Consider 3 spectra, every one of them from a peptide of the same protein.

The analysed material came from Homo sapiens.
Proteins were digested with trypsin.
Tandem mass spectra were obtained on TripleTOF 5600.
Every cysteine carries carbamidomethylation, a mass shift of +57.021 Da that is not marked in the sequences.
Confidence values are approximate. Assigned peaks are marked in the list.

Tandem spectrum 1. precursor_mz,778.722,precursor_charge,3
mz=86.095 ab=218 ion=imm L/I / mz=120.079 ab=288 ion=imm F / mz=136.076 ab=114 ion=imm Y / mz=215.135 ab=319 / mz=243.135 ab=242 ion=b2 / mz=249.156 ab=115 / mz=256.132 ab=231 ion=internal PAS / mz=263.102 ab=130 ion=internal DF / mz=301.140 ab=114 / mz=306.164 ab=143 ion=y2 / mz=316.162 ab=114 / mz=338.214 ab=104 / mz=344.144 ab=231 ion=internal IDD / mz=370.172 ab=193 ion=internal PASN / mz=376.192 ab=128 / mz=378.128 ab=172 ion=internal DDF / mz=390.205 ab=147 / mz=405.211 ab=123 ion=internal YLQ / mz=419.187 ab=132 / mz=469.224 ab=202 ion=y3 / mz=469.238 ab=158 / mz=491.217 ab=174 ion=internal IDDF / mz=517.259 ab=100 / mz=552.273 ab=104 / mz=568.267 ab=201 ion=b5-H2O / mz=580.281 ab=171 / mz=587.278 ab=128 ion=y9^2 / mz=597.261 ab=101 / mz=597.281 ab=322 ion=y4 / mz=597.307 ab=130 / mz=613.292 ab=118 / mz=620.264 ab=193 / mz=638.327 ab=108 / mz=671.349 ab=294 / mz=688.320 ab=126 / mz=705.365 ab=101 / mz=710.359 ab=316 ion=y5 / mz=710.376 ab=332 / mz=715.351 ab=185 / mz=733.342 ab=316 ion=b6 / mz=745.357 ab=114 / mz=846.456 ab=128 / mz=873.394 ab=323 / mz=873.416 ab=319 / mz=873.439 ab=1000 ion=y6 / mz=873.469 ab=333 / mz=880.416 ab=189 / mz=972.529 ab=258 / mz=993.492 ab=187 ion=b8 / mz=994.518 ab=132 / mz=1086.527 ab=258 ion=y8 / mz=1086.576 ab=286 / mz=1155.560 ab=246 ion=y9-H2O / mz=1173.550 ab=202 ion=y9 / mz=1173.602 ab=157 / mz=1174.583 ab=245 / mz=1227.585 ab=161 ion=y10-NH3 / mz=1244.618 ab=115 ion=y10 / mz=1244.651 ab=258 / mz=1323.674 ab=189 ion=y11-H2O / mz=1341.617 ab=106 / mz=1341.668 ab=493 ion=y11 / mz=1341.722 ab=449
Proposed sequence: ELIDDFIFPASNVYLQYMR (0.99)

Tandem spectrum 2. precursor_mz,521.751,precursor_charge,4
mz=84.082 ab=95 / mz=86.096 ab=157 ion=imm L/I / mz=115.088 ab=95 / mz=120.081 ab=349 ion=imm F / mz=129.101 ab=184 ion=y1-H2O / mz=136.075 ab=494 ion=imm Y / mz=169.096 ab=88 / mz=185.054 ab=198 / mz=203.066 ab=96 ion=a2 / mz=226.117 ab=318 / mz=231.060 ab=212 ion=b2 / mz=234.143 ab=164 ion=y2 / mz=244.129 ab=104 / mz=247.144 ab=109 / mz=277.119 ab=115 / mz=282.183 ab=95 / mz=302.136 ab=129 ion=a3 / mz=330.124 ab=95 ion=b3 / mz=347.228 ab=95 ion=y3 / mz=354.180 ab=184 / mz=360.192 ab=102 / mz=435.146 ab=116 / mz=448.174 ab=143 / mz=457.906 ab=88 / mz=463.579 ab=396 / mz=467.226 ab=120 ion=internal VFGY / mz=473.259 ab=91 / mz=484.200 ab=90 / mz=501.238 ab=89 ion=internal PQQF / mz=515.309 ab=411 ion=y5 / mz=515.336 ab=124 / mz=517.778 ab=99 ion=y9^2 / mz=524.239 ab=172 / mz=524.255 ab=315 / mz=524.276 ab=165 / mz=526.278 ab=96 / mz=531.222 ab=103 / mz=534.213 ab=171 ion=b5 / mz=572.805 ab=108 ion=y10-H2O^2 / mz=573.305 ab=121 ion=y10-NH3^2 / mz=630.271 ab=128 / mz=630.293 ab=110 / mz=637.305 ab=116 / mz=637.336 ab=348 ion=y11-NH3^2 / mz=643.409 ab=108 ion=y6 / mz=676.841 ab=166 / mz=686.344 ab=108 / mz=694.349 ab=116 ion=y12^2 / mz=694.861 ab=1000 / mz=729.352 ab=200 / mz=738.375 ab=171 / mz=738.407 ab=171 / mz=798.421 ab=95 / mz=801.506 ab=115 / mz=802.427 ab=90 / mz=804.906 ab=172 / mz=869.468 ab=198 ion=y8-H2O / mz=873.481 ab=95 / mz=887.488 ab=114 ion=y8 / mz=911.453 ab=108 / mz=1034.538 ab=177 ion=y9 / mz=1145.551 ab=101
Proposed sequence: DDVFGYPQQFEDKPALSK (0.99)

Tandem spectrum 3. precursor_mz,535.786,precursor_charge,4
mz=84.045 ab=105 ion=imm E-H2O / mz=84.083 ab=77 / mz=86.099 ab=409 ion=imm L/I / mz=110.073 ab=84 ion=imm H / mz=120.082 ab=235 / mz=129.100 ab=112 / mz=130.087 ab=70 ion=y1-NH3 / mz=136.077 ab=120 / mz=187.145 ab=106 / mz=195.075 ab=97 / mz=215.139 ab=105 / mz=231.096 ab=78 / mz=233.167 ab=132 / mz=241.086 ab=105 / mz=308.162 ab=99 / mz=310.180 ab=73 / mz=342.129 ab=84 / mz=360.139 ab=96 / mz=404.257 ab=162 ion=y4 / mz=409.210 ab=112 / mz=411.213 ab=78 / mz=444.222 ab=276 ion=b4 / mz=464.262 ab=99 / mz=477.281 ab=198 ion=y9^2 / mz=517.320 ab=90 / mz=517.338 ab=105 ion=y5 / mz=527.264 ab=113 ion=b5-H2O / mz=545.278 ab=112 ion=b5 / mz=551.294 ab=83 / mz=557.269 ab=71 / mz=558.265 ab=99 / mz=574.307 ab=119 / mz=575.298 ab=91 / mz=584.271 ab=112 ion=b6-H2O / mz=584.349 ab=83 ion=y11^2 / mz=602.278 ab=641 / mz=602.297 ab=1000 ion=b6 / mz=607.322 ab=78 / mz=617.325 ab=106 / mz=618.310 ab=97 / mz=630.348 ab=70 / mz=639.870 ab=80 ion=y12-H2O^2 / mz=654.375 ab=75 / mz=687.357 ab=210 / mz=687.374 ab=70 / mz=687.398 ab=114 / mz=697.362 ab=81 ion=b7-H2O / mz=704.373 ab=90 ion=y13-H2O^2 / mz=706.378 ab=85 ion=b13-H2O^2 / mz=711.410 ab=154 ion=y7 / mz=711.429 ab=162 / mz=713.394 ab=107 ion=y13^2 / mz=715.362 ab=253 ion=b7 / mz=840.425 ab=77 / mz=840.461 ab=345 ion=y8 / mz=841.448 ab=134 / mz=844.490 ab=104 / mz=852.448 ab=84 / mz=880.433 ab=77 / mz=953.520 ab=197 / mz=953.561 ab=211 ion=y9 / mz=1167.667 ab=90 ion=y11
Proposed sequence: RTGETGIEETILEGHLGVTK (0.99)

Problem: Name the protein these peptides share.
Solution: Ubiquitin carboxyl-terminal hydrolase 9X (USP9X, Q93008).